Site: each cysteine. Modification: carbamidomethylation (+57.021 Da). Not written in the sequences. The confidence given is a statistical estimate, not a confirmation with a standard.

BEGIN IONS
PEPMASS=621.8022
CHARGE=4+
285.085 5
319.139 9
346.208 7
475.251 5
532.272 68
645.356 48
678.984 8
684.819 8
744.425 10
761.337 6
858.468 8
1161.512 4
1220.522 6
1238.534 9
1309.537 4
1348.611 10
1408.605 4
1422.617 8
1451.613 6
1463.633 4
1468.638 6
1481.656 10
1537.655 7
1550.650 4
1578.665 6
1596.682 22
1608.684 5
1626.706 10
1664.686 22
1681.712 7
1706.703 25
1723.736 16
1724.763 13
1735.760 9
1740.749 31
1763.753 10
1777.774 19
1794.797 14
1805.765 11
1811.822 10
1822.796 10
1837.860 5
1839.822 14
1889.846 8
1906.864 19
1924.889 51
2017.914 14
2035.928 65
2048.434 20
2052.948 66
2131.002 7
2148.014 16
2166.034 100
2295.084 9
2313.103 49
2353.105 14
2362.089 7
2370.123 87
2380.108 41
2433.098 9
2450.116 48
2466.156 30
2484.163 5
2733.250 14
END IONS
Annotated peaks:
ion	m/z
y3+ +AQK	346.208
y4+ +E	475.251
y5+ +G	532.272
y6+ +L	645.356
y7+ +V	744.425
y8+ +N	858.468
y14+	1481.656
y15+ +D	1596.682
y16+ +K	1724.763
y17+ +L	1837.860
y18+ +S	1924.889
y19+ +Q	2052.948
y20+ +I	2166.034
y21+ +F	2313.103
y22+ +G	2370.123
b3+ +NGF	319.139
b13+	1468.638
b15+ +SA	1626.706
b16+ +N	1740.749
b17+ +V	1839.822
y14-H2O+	1463.633
y15-H2O+	1578.665
y18-H2O+	1906.864
y19-NH3+	2035.928
y20-H2O+	2148.014
y21-H2O+	2295.084
y22-NH3+	2353.105
b13-NH3+	1451.613
b14-H2O+	1537.655
b15-H2O+	1608.684
b16-NH3+	1723.736
b17-NH3+	1822.796
a17+	1811.822
p+	2484.163
Proposed peptides: {"NGFIQSLKDDPSQSANVLGEAQK with a potassium ion in place of a proton (+37.956 Da) (unlocalised)": "90%"}
Observed mass: 2483.180 Da

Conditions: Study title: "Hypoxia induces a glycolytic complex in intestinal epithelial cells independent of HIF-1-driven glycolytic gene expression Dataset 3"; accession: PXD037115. The sample originates from Homo sapiens. Digestion: trypsin. Recorded on Q Exactive. Peaks come from MaxQuant's processed lists, in which most multiply charged fragments are given as 1+.